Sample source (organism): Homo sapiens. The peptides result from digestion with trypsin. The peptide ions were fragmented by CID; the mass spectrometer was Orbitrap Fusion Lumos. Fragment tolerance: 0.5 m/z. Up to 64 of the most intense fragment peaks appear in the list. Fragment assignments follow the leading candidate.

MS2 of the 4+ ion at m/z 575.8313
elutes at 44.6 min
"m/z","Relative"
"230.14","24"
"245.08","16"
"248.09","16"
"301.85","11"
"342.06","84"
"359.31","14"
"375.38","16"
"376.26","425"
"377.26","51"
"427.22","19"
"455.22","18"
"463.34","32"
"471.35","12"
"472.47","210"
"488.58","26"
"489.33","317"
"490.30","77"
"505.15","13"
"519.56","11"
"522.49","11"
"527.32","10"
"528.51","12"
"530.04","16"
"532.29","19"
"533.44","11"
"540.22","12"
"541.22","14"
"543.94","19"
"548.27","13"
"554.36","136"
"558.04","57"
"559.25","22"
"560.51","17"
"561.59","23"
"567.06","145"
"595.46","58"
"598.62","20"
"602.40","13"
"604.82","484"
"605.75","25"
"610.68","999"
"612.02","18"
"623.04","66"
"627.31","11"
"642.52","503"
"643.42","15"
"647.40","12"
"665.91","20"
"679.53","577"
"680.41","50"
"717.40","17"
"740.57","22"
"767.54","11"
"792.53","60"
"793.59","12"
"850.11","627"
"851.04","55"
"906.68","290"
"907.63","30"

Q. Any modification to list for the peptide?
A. Yes. To be listed: a TMT 6/10/11-plex tag on the N-terminus and a TMT 6/10/11-plex tag on K15.

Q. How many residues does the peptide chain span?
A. Number of residues: 15.

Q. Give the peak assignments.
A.
- 610.68: y8++
- 850.11: b12++
- 679.53: b9++
- 376.26: y1+
- 489.33: y2+
- 906.68: b13++
- 472.47: y6++ or y2-NH3+
- 490.30: y2+ isotope
- 623.04: b8++
- 792.53: b11++
- 377.26: y1+ isotope
- 740.57: b4+

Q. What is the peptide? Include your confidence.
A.
  [TMT6plex]-LHLFPDEYIPEDILK[TMT6plex]	99%

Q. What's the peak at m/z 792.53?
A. The annotation at m/z 792.53 is b11++, which stands for the first 11 residues (LHLFPDEYIPE), charge 2+.

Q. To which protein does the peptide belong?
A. Large ribosomal subunit protein uL13m (MRPL13, Q9BYD1), residues 125 to 139.

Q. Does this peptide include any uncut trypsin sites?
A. None.